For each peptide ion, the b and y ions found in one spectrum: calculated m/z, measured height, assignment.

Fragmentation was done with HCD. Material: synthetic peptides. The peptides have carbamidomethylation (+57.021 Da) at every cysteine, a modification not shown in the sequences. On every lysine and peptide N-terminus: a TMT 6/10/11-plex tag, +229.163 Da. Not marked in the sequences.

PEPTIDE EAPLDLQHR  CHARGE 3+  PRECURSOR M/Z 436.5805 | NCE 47
m/z:430.2499 | h:100.0 | annotation:b(2)
m/z:359.2128 | h:73.0 | annotation:b(1)
m/z:175.1190 | h:32.0 | annotation:y(1)
m/z:312.1779 | h:10.0 | annotation:y(2)
m/z:440.2365 | h:9.0 | annotation:y(3)
m/z:553.3205 | h:9.0 | annotation:y(4)
m/z:668.3475 | h:5.0 | annotation:y(5)
m/z:527.3027 | h:4.0 | annotation:b(3)
m/z:755.4137 | h:4.0 | annotation:b(5)
m/z:156.5926 | h:2.0 | annotation:y(2)++
m/z:640.3867 | h:2.0 | annotation:b(4)

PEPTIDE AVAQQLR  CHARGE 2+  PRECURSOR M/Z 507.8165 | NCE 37
m/z:175.1190 | h:100.0 | annotation:y(1)
m/z:599.3714 | h:39.0 | annotation:b(4)
m/z:727.4300 | h:38.0 | annotation:b(5)
m/z:471.3128 | h:36.0 | annotation:b(3)
m/z:400.2757 | h:31.0 | annotation:b(2)
m/z:301.2073 | h:25.0 | annotation:b(1)
m/z:714.4257 | h:21.0 | annotation:y(6)
m/z:615.3573 | h:17.0 | annotation:y(5)
m/z:288.2030 | h:13.0 | annotation:y(2)

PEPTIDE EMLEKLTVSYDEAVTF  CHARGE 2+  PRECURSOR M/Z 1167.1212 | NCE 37
m/z:884.4838 | h:100.0 | annotation:b(11)++
m/z:949.0051 | h:85.0 | annotation:b(12)++
m/z:984.5236 | h:40.0 | annotation:b(13)++
m/z:701.9226 | h:31.0 | annotation:b(8)++
m/z:745.4387 | h:30.0 | annotation:b(9)++
m/z:359.2128 | h:20.0 | annotation:b(1)
m/z:267.1339 | h:15.0 | annotation:y(2)
m/z:732.3799 | h:15.0 | annotation:b(4)
m/z:490.2533 | h:14.0 | annotation:b(2)
m/z:603.3373 | h:9.0 | annotation:b(3)
m/z:166.0863 | h:8.0 | annotation:y(1)
m/z:826.9703 | h:8.0 | annotation:b(10)++
m/z:1089.6378 | h:6.0 | annotation:b(5)
m/z:1303.7695 | h:6.0 | annotation:b(7)
m/z:1202.7219 | h:5.0 | annotation:b(6)
m/z:1034.0579 | h:4.0 | annotation:b(14)++

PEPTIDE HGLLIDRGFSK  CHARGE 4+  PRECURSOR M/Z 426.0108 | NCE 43
m/z:184.1182 | h:100.0 | annotation:b(1)++
m/z:424.2506 | h:78.0 | annotation:b(2)
m/z:367.2291 | h:31.0 | annotation:b(1)
m/z:526.3085 | h:31.0 | annotation:y(7)++
m/z:412.2530 | h:28.0 | annotation:y(5)++
m/z:537.3347 | h:25.0 | annotation:b(3)
m/z:463.3078 | h:20.0 | annotation:y(2)
m/z:582.8505 | h:17.0 | annotation:y(8)++
m/z:469.7665 | h:16.0 | annotation:y(6)++
m/z:212.6289 | h:15.0 | annotation:b(2)++
m/z:667.3976 | h:15.0 | annotation:y(4)
m/z:376.2757 | h:14.0 | annotation:y(1)
m/z:610.3762 | h:5.0 | annotation:y(3)
m/z:269.1710 | h:2.0 | annotation:b(3)++

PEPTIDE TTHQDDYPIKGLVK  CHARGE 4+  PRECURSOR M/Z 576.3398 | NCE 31
m/z:464.2221 | h:100.0 | annotation:b(6)++
m/z:432.2656 | h:64.0 | annotation:b(2)
m/z:569.3245 | h:56.0 | annotation:b(3)
m/z:501.8574 | h:53.0 | annotation:y(5)++
m/z:406.7086 | h:50.0 | annotation:b(5)++
m/z:376.2757 | h:38.0 | annotation:y(1)
m/z:349.1952 | h:33.0 | annotation:b(4)++
m/z:475.3441 | h:30.0 | annotation:y(2)
m/z:558.3995 | h:27.0 | annotation:y(6)++
m/z:331.2179 | h:20.0 | annotation:b(1)
m/z:285.1659 | h:18.0 | annotation:b(3)++
m/z:545.7538 | h:6.0 | annotation:b(7)++
m/z:404.9530 | h:2.0 | annotation:y(7)+++